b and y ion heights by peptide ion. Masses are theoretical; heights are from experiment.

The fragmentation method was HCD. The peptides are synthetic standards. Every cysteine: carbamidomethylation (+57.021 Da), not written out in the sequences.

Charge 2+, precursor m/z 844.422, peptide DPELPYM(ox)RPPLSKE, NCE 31
148.060 7 y1
213.087 20 b2
276.155 6 y2
342.130 100 b3
363.187 8 y3
455.214 17 b4
617.318 19 y10(2+)
670.377 10 y6
673.860 12 y11(2+)
786.908 13 y13(2+)
826.478 4 y7
973.514 3 y8
1136.577 4 y9
1233.630 48 y10
1325.656 3 b11
1412.688 2 b12

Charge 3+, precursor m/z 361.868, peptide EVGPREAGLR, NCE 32
175.119 15 y1
288.203 3 y2
345.224 16 y3
351.206 8 y6(2+)
399.733 16 y7(2+)
416.262 10 y4
428.243 100 y8(2+)
477.778 7 y9(2+)
545.304 8 y5

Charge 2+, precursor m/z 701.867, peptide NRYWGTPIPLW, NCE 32
205.097 21 y1
271.151 3 b2
318.181 19 y2
389.685 2 b6(2+)
415.234 64 y3
434.215 2 b3
438.212 6 b7(2+)
494.754 2 b8(2+)
543.280 7 b9(2+)
620.294 4 b4
625.371 1 y5
677.315 3 b5
778.363 21 b6
875.416 4 b7
988.500 100 b8
1198.637 13 b10

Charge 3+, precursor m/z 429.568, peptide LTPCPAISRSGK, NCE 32
147.113 1 y1
215.139 19 b2
359.714 2 y7(2+)
408.240 39 y8(2+)
447.267 1 y4
488.256 20 y9(2+)
534.299 15 y5
536.782 10 y10(2+)
587.306 2 y11(2+)
647.383 15 y6
718.421 15 y7
815.473 100 y8
975.504 7 y9

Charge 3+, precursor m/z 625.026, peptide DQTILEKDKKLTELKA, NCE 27
218.150 17 y2
244.093 48 b2
331.234 13 y3
345.140 22 b3
401.755 4 y7(2+)
458.225 4 b4
465.803 43 y8(2+)
561.324 9 y5
587.364 9 y10(2+)
600.335 9 b10(2+)
651.885 9 y11(2+)
656.877 9 b11(2+)
674.408 9 y6
708.427 43 y12(2+)
764.969 39 y13(2+)
771.922 17 b13(2+)
815.493 100 y14(2+)
828.464 30 b14(2+)
943.473 17 b8

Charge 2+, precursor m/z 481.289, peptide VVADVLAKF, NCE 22
166.086 9 y1
199.144 44 b2
270.181 5 b3
294.181 5 y2
365.218 4 y3
385.208 4 b4
398.750 3 b8(2+)
431.755 2 y8(2+)
478.302 6 y4
484.277 3 b5
577.371 5 y5
597.361 3 b6
668.398 5 b7
692.398 10 y6
763.435 100 y7
796.493 5 b8
862.503 11 y8

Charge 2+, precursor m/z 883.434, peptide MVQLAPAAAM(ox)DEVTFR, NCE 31
175.119 9 y1
231.116 22 b2
359.175 88 b3
423.235 8 y3
472.259 29 b4
522.303 6 y4
543.296 11 b5
612.290 20 y11(2+)
647.808 5 y12(2+)
651.346 20 y5
766.373 6 y6
913.408 3 y7
984.445 8 y8
1055.483 8 y9
1126.520 8 y10
1223.573 100 y11
1294.610 20 y12
1407.694 5 y13

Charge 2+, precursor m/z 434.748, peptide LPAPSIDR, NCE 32
175.119 11 y1
211.144 18 b2
282.181 6 b3
290.146 1 y2
294.161 49 y5(2+)
329.680 3 y6(2+)
378.206 23 y7(2+)
403.230 2 y3
490.262 11 y4
587.315 100 y5
658.352 42 y6
755.405 23 y7